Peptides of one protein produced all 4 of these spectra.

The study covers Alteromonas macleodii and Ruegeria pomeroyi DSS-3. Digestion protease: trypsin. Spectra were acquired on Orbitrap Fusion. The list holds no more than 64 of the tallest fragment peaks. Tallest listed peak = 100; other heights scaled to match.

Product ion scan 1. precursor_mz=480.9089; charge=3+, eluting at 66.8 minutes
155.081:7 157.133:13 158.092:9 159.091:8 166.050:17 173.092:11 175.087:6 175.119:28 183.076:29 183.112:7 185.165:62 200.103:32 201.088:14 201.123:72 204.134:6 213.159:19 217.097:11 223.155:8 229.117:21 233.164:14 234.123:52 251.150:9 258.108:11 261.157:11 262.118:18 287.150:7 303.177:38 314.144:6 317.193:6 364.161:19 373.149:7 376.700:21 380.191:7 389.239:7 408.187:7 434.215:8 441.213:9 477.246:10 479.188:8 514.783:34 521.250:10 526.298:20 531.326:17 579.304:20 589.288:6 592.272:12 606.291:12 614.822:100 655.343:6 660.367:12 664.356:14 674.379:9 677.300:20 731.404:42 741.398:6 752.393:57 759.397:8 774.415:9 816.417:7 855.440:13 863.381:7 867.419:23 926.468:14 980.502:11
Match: AQNFIDPEHIEK
Match probability: 99%
Fragment matches: y3 at 389.24 | y4 at 526.30 | y5 at 655.34 | y6 at 752.39 | y6++ at 376.70 | y7 at 867.42 | y7++ at 434.22 | y8 at 980.50 | b2 at 200.10 | b3 at 314.14 | b2-NH3 at 183.08
Likely co-fragmented peptide: DIAETLAAR, 2+, precursor 480.26. Ions: y1 at 175.12 | b2 at 229.12 | y3 at 317.19 | y5 at 531.33 | y6 at 660.37 | y7 at 731.40

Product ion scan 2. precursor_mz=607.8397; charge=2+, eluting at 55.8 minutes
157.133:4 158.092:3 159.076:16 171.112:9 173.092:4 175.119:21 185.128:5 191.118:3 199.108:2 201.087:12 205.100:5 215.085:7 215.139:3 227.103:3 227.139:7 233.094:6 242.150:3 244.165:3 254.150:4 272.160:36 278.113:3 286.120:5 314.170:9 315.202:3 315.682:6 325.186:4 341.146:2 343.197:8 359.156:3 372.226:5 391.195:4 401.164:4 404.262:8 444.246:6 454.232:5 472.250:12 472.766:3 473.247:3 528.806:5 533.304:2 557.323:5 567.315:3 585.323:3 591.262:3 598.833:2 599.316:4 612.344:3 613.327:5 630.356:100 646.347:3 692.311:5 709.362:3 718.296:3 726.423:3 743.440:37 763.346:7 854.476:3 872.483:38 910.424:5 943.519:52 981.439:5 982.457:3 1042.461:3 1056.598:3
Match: TGLAELPETKR
Match probability: 99%
Fragment matches: y1 at 175.12 | y3 at 404.26 | y4 at 533.30 | y5 at 630.36 | y5++ at 315.68 | y6 at 743.44 | y6++ at 372.23 | y7 at 872.48 | y8 at 943.52 | y9 at 1056.60 | y9++ at 528.81 | b2 at 159.08 | b3 at 272.16 | b4 at 343.20 | b6 at 585.32 | y1-NH3 at 158.09 | y5-H2O at 612.34 | y5-NH3 at 613.33 | y7-H2O at 854.48 | b3-H2O at 254.15 | b4-H2O at 325.19 | b5-H2O at 454.23 | b6-H2O at 567.32 | a3 at 244.17 | a4 at 315.20 | prec-H2O++ at 598.83 | int. LA-CO at 157.13 | int. GL at 171.11 | int. AE-CO at 173.09 | int. LA at 185.13 | int. PE-CO at 199.11 | int. AE at 201.09 | int. PE at 227.10 | int. GLA at 242.15 | int. LAE at 314.17

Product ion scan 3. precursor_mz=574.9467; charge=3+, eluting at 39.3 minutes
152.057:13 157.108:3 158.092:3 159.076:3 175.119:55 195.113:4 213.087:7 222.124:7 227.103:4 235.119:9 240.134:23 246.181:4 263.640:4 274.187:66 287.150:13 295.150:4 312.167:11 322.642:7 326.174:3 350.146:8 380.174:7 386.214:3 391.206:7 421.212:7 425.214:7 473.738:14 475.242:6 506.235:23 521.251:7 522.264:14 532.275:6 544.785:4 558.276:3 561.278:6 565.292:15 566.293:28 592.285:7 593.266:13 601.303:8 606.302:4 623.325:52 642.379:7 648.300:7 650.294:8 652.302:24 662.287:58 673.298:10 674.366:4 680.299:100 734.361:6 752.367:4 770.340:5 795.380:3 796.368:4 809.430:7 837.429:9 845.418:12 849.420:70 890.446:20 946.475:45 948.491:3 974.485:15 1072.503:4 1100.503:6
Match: RYADSSPPPEPHDVR
Match probability: 99%
Fragment matches: y1 at 175.12 | y2 at 274.19 | y3++ at 195.11 | y4++ at 263.64 | y5 at 623.33 | y5++ at 312.17 | y6 at 752.37 | y7 at 849.42 | y7++ at 425.21 | y8 at 946.48 | y8++ at 473.74 | y9++ at 522.26 | b3 at 391.21 | b4 at 506.24 | b5 at 593.27 | b6 at 680.30 | b10 at 1100.50 | y1-H2O at 157.11 | y1-NH3 at 158.09 | y5-NH3 at 606.30 | y6-H2O at 734.36 | b6-H2O at 662.29 | b7-H2O++ at 380.17 | a6 at 652.30 | a10 at 1072.50 | int. PE at 227.10 | int. PH at 235.12 | int. PHD at 350.15 | int. PPEPHD at 673.30

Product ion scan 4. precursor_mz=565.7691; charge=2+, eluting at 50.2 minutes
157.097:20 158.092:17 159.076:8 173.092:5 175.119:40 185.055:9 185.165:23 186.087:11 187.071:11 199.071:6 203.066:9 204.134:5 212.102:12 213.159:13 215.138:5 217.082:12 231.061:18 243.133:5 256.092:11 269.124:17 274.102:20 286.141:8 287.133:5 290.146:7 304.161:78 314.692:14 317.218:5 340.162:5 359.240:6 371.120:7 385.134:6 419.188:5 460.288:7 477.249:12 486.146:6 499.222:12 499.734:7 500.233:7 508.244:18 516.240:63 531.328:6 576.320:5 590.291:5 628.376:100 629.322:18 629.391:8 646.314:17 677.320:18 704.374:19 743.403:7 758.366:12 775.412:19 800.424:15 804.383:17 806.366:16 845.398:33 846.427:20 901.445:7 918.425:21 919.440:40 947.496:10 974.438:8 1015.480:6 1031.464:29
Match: VGESEIPDER
Match probability: 99%
Fragment matches: y1 at 175.12 | y2 at 304.16 | y3 at 419.19 | y4 at 516.24 | y5 at 629.32 | y6 at 758.37 | y7 at 845.40 | y8 at 974.44 | y9 at 1031.46 | b2 at 157.10 | b3 at 286.14 | y1-NH3 at 158.09 | y2-NH3 at 287.13 | int. GES-H2O at 256.09 | int. GES at 274.10
Likely co-fragmented peptide: IPNGTGGLEDR, 2+, precursor 564.79. Ions: y2 at 290.15 | y6 at 646.31 | y8 at 804.38 | y9 at 918.43 | y10 at 1015.48

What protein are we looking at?
site-specific DNA-methyltransferase (adenine-specific) (hsdM, Q5LPW6, Ruegeria pomeroyi).

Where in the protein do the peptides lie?
VGESEIPDER (137-146), AQNFIDPEHIEK (422-433), RYADSSPPPEPHDVR (468-482), TGLAELPETKR (562-572).

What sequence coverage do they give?
That is 48 of 900 residues, so 5%.